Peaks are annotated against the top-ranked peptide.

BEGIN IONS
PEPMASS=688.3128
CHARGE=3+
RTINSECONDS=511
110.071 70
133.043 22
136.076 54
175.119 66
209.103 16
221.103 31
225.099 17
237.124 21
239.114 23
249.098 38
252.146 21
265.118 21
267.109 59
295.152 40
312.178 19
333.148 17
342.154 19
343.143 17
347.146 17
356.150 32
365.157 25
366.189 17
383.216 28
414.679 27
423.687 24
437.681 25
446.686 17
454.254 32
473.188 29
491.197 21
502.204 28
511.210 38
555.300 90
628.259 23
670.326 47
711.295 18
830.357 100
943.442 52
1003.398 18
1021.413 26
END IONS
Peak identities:
  175.12 y(1) +R
  312.18 y(2) +H
  383.22 y(3) +A
  454.25 y(4) +A
  555.30 y(5) +T
  670.33 y(6) +D
  830.36 y(7) +C(+57.02)
  943.44 y(8) +L
  267.11 b(2) +EH
  491.20 b(4) +SH
  628.26 b(5) +H
  365.16 b(6)²⁺ +T
  446.69 b(7)²⁺ +Y
  1021.41 b(8) +E
  511.21 b(8)²⁺
  295.15 y(2)-NH3
  366.19 y(3)-NH3
  249.10 b(2)-H2O
  473.19 b(4)-H2O
  711.30 b(6)-H2O
  356.15 b(6)-H2O²⁺
  437.68 b(7)-H2O²⁺
  1003.40 b(8)-H2O
  502.20 b(8)-H2O²⁺
  239.11 a(2)
  209.10 internal AH
  225.10 internal HS
  237.12 internal TY-CO
  265.12 internal TY
  110.07 immonium H
  133.04 immonium C(cam)
  136.08 immonium Y
Likeliest peptide: EHSHHTYEVLC(+57.02)DTAAHR
Confidence: 99%
Runners-up: none in contention
Modified residues: carbamidomethylation on C11
Theoretical neutral mass: 2061.9075 Da
Precursor error: +4.4 ppm
Matched intensity: 87%
Bonds covered: 14 of 16
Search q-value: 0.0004
Source protein: Uncharacterized protein (CLF_107275, G7YGH4)
Location: 64-80
Taxon: Clonorchis sinensis
Order taken from the database: E1-H2, S3-H4

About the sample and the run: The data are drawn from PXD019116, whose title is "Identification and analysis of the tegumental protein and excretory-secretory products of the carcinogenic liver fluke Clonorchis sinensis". Species listed for the study: Rattus norvegicus and Clonorchis sinensis. Sample conditions: time: adult stage. Proteins were cut into peptides with trypsin. Instrument: LTQ Orbitrap Elite.